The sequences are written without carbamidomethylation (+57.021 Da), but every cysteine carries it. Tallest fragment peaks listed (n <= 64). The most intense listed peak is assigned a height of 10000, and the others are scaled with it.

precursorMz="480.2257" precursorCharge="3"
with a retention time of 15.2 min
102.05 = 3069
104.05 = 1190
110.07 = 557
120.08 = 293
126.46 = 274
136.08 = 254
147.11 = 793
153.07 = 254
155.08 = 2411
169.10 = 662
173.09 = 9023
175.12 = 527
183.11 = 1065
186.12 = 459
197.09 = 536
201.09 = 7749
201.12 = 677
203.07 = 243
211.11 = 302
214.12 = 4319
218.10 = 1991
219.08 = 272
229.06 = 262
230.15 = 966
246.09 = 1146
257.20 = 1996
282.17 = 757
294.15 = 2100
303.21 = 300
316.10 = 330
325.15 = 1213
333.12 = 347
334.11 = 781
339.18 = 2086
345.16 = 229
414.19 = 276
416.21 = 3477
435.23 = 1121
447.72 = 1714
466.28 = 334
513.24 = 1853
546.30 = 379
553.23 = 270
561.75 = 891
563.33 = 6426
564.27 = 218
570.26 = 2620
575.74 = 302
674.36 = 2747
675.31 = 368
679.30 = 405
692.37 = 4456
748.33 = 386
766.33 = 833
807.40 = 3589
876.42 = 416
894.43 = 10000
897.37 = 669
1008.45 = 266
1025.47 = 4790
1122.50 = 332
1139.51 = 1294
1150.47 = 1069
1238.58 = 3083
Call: AEVNMSDEPYRK, high
PTMs: none; Elemental formula: C60H95N17O22S; Matched intensity: 72%; Bond coverage: 10 of 11; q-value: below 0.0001; Protein's organism: Sordaria macrospora; Order not fixed by the main ion series: A1-E2
Peak annotations:
102.05 = 3069 (none)
104.05 = 1190 (M immonium)
110.07 = 557 (none)
120.08 = 293 (none)
126.46 = 274 (none)
136.08 = 254 (Y immonium)
147.11 = 793 (y(1))
153.07 = 254 (none)
155.08 = 2411 (none)
169.10 = 662 (none)
173.09 = 9023 (a(2))
175.12 = 527 (none)
183.11 = 1065 (none)
186.12 = 459 (internal VN-CO)
197.09 = 536 (none)
201.09 = 7749 (b(2))
201.12 = 677 (none)
203.07 = 243 (internal SD)
211.11 = 302 (none)
214.12 = 4319 (internal VN)
218.10 = 1991 (internal NM-CO)
219.08 = 272 (internal MS)
229.06 = 262 (none)
230.15 = 966 (none)
246.09 = 1146 (internal NM)
257.20 = 1996 (none)
282.17 = 757 (y(4)++)
294.15 = 2100 (none)
303.21 = 300 (y(2))
316.10 = 330 (internal MSD-H2O)
325.15 = 1213 (none)
333.12 = 347 (internal NMS)
334.11 = 781 (internal MSD)
339.18 = 2086 (none)
345.16 = 229 (internal VNM)
414.19 = 276 (none)
416.21 = 3477 (none)
435.23 = 1121 (none)
447.72 = 1714 (y(7)++)
466.28 = 334 (y(3))
513.24 = 1853 (y(8)++)
546.30 = 379 (y(4)-NH3)
553.23 = 270 (none)
561.75 = 891 (y(9)-NH3++)
563.33 = 6426 (y(4))
564.27 = 218 (none)
570.26 = 2620 (y(9)++)
575.74 = 302 (none)
674.36 = 2747 (y(5)-H2O)
675.31 = 368 (y(11)-H2O++)
679.30 = 405 (none)
692.37 = 4456 (y(5))
748.33 = 386 (none)
766.33 = 833 (none)
807.40 = 3589 (y(6))
876.42 = 416 (y(7)-H2O)
894.43 = 10000 (y(7))
897.37 = 669 (none)
1008.45 = 266 (y(8)-NH3)
1025.47 = 4790 (y(8))
1122.50 = 332 (none)
1139.51 = 1294 (y(9))
1150.47 = 1069 (none)
1238.58 = 3083 (y(10))

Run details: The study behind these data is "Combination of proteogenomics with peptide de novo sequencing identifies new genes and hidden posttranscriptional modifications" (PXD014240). The origin of the sample is Sordaria macrospora. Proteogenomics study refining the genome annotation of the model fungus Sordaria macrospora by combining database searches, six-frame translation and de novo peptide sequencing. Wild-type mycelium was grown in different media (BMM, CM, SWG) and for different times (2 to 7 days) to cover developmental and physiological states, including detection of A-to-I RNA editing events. The sample: strain: R19027 (wild type); genotype: wild type; genome: PRJNA391581; material: mycelium; time: 7 days; medium: BMM liquid medium; method: trypsin digestion, pH 8. Cleaved with trypsin.